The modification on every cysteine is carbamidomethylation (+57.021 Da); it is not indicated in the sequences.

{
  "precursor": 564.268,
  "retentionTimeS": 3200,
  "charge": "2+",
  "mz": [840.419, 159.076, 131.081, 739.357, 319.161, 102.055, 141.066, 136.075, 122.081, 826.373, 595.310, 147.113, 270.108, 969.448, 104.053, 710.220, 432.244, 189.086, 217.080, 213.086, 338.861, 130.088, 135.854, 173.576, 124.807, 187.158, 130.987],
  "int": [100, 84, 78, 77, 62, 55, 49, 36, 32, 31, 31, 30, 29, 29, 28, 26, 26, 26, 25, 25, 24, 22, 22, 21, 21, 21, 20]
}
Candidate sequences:
1. ASETGSYLGDK | 99%
PTMs: none
Formula: C47H74N12O20
Share of listed intensity explained: 74%
Backbone bonds with an ion: 7 of 10
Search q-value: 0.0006
From protein: Uncharacterized protein (LOC112289950, A9SU25)
Protein positions: 95-105
Organism: Physcomitrium patens
Order taken from the database: A1-S2, G5-S6, G9-D10
Identified fragments: immonium E at 102.055 | y1-NH3 at 130.088 | a2 at 131.081 | immonium Y at 136.075 | b2-H2O at 141.066 | y1 at 147.113 | b2 at 159.076 | internal SE-CO at 189.086 | internal SE at 217.080 | b3-H2O at 270.108 | y3 at 319.161 | y4 at 432.244 | y5 at 595.310 | y7 at 739.357 | y8 at 840.419 | y9 at 969.448

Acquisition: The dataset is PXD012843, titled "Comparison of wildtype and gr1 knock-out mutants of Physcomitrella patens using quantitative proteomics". In terms of species, the sample is from Physcomitrium patens. Digestion: trypsin. Fragment spectra were generated by HCD and measured on Q Exactive.